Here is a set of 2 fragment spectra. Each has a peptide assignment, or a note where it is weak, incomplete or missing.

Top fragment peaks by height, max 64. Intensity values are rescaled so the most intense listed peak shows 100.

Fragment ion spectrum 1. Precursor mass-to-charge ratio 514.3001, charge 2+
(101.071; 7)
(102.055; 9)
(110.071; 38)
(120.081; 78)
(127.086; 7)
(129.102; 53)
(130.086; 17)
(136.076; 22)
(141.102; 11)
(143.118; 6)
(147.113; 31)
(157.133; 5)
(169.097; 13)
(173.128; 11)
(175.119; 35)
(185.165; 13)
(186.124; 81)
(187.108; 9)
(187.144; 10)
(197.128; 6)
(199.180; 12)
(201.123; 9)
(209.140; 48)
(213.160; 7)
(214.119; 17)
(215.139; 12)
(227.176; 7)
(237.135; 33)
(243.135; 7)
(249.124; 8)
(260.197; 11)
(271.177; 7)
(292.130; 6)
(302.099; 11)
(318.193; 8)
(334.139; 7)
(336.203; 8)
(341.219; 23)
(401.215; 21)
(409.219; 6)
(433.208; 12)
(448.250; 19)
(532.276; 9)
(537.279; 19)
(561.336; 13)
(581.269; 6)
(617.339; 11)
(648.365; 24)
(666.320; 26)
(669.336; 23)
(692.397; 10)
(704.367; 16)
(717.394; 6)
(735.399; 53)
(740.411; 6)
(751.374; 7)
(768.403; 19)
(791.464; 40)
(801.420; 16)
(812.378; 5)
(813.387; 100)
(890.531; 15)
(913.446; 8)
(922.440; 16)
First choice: HVVFGQ(+0.98)VIK
How sure: 50%
Other candidates: HVVFGQ(+0.98)VLK (prob. 50%)
Annotated peaks, taking the likeliest candidate: Imm-H (110.071), Imm-F (120.081), y1-H2O (129.102), y1-NH3 (130.086), y1 (147.113), a2 (209.140), b2 (237.135), y2 (260.197), b3-H2O (318.193), internal-FGQ(+0.98) (334.139), b3 (336.203), internal-VFGQ(+0.98) (433.208), b6 (669.336), y6 (692.397), a7 (740.411), b7-NH3 (751.374), b7 (768.403), y7 (791.464), y8 (890.531)

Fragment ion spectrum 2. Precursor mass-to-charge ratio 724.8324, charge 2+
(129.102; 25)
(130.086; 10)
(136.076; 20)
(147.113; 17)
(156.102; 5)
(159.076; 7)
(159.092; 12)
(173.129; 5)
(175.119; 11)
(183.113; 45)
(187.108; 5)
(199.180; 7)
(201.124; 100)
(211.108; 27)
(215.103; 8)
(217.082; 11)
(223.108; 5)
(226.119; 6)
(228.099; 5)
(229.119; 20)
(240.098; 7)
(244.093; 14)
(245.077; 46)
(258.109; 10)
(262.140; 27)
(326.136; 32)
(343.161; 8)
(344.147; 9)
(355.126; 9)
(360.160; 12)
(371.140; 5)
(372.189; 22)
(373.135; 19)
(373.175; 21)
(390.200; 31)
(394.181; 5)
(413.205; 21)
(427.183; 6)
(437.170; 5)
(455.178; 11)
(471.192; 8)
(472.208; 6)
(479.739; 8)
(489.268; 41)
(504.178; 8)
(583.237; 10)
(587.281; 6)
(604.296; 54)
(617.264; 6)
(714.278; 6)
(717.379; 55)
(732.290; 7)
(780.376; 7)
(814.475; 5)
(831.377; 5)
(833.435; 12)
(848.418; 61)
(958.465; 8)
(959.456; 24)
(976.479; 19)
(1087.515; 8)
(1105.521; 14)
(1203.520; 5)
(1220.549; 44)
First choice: EVDEQMLN(+0.98)VQN(+0.98)K
How sure: 99%
Chemical formula: C59H97N15O25S | Cleavages seen: 10 of 11
Annotated peaks: y1-H2O (129.102), y1-NH3 (130.086), y1 (147.113), internal-VD-CO (187.108), a2 (201.124), b2-H2O (211.108), internal-VD (215.103), internal-DE-CO (217.082), b2 (229.119), internal-EQ-H2O (240.098), internal-QN(+0.98) (244.093), internal-DE (245.077), internal-EQ (258.109), y2 (262.140), b3-H2O (326.136), internal-N(+0.98)VQ (343.161), b3 (344.147), internal-DEQ-H2O (355.126), internal-MLN(+0.98) (360.160), y3-H2O (372.189), internal-DEQ (373.135), y3-NH3 (373.175), y3 (390.200), b4-H2O (455.178), internal-VDEQ (472.208), y4 (489.268), internal-DEQM (504.178), b5-H2O (583.237), y5 (604.296), b6-H2O (714.278), y6 (717.379), b6 (732.290), y7 (848.418), y8-NH3 (959.456), y8 (976.479), y9-H2O (1087.515), y9 (1105.521), y10-NH3 (1203.520), y10 (1220.549)

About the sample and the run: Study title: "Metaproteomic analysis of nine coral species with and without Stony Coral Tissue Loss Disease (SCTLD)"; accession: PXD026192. The sample: organism: Dichocoenia stokesii; material: coral nubbin (tissue with skeleton). The protease here was trypsin. Acquired on Orbitrap Fusion Lumos.